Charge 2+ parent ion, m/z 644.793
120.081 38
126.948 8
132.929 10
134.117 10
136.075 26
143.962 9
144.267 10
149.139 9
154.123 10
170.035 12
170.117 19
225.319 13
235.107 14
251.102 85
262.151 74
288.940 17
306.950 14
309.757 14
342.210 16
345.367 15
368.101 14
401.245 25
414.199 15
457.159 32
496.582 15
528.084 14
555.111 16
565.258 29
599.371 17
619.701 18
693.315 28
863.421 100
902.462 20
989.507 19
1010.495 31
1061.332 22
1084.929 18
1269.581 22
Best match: DYFGLQSTDSR, 0.99
Mods: none | Molecular formula: C55H81N15O21 | Monoisotopic mass: 1287.5731 Da | Explained intensity: 47% | Bond coverage: 5 of 10 | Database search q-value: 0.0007 | Taxon: Candidatus Thiodictyon | Residues the ladder does not order: D1-Y2, G4-L5, S7-D9, S10-R11
Annotated peaks: 863.421 y8; 251.102 a2; 262.151 y2; 120.081 imm F; 1010.495 y9; 565.258 y5; 693.315 y6; 136.075 imm Y

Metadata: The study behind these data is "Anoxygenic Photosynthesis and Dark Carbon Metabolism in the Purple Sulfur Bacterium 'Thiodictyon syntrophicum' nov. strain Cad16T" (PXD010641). Taxonomy: Candidatus Thiodictyon syntrophicum str. Cad16. Sample details: strain: Cad16T; genome: GCA_002813775.1; material: cells from in situ dialysis bag culture; medium: autotrophic Pfennig's medium II; setting: Lake Cadagno chemocline, in situ. Protease used: trypsin. Note that the data were acquired on Q Exactive with HCD fragmentation.